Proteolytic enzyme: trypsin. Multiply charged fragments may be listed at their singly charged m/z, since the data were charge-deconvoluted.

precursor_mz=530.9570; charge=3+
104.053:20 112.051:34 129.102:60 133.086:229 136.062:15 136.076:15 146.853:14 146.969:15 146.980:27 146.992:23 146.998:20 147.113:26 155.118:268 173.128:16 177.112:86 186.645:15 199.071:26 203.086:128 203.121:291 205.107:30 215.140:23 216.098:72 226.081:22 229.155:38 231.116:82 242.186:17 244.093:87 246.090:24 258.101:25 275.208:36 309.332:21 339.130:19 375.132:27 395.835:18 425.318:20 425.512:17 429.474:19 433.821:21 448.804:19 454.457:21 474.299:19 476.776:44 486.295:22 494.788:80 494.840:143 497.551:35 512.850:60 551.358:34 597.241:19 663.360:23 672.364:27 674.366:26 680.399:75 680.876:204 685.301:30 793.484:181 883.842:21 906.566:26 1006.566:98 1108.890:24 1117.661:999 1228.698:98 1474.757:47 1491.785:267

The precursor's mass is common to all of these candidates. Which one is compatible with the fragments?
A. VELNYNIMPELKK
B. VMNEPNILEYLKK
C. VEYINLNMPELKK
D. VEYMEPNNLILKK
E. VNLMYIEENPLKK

B, namely VMNEPNILEYLKK. Count the b and y ions that match: 3 for A, 11 for B, 3 for C, 3 for D and 3 for E.

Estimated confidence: 99%
Fragment annotation: y1 +K (147.11); y2 +K (275.21); y4 +YL (551.36); y5 +E (680.40); y6 +L (793.48); y7 +I (906.57); y9 +PN (1117.66); y11^2 +NE (680.88); y12 +M (1491.79); b2 +VM (231.12); b6 (685.30); y1-H2O (129.10); y10-H2O (1228.70); y11-NH3^2 (672.36); y12-NH3 (1474.76); a2 (203.12); internal NE-CO (216.10); internal NE-H2O (226.08); internal LK (242.19); internal NE (244.09); internal MN (246.09); internal MNE (375.13); imm. M (104.05); imm. Y (136.08)